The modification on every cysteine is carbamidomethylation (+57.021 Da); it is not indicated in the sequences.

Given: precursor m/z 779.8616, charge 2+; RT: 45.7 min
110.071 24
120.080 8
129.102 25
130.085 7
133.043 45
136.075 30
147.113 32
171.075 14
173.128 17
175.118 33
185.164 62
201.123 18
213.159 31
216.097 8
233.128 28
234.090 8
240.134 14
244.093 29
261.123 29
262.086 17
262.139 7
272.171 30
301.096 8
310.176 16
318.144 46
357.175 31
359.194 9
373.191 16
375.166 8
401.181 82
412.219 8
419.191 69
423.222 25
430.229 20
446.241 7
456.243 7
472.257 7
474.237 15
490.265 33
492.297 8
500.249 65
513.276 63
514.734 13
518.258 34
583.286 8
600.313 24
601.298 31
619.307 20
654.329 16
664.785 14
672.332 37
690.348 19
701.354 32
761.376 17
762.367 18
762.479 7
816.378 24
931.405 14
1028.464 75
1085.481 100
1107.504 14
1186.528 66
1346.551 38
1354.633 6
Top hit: VICTGPN[Deamidated]DTSPGSPR, 99%
Mods: deamidation on N7
Theoretical neutral mass: 1557.7093 Da
Matched intensity: 43%
Bond coverage: 11 of 14
Protein match: Glutamate receptor ionotropic, NMDA 1 (Grin1, P35438)
Position in protein: 434-448
Organism: Mus musculus
Peak identities: 133.043 imm. C(cam), 175.118 y1, 185.164 a2, 213.159 b2, 272.171 y2, 373.191 b3, 375.166 int(ICT), 446.241 a4, 474.237 b4, 513.276 y5, 514.734 y10(2+), 583.286 y6-17, 600.313 y6, 664.785 y13-18(2+), 701.354 y7, 816.378 y8, 931.405 y9, 1028.464 y10, 1085.481 y11, 1186.528 y12, 1346.551 y13

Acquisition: Sampled organism(s): Mus musculus. Sample conditions: genotype: wild type. Protease used: trypsin. Instrument: Q Exactive Plus, HCD.